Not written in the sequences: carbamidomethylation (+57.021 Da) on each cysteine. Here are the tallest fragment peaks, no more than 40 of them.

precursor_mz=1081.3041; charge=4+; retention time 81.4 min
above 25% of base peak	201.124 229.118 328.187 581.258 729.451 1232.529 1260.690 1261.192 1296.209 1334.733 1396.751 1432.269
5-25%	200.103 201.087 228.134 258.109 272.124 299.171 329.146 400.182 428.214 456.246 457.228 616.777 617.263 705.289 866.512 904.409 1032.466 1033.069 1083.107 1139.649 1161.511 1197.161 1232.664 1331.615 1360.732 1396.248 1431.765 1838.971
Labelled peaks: 729.451: y7; 866.512: y8 +H; 1334.733: y12; 1838.971: y16; 1033.069: y18++ +LL; 1260.690: y23++; 1296.209: y24++ +A; 1360.732: y25++ +E; 1396.248: y26++ +A; 1431.765: y27++ +A; 229.118: b2 +VE; 328.187: b3 +V; 457.228: b4 +E; 617.263: b5 +C; 904.409: b8 +SSL; 1032.466: b9 +Q; 1161.511: b10 +E; 1331.615: b12 +AV; 201.124: a2; 200.103: QA internal; 201.087: EA internal; 228.134: VQ internal; 258.109: QE internal; 272.124: AAE internal; 299.171: AVQ internal; 329.146: QEA internal; 400.182: QAAE internal; 428.214: QEAV internal; 456.246: LLDN internal; 1261.192: y23++ iso1; 1396.751: y26++ iso1; 1432.269: y27++ iso1
Proposed sequence: VEVECSSLQEAVQAAEAGADLVLLDNFKPEELHPTATVLK with an M+1 precursor - high, 90%
Bonds covered: 18 of 39; Source protein: Nicotinate-nucleotide pyrophosphorylase [carboxylating] (QPRT, Q15274); Position in protein: 198-237; Organism: Homo sapiens

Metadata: Sampled organism(s): Homo sapiens. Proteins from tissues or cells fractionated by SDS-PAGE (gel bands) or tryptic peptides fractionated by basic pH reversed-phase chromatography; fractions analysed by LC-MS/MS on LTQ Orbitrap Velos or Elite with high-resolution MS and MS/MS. The sample: clinical group: histologically normal; time: adult; material: testis; extract: basic reversed-phase peptide fractionation; method: basic reversed-phase fractionation, LTQ Orbitrap Elite; fraction: 16. The protein sample was treated with trypsin for digestion. Precursor fragmentation: HCD.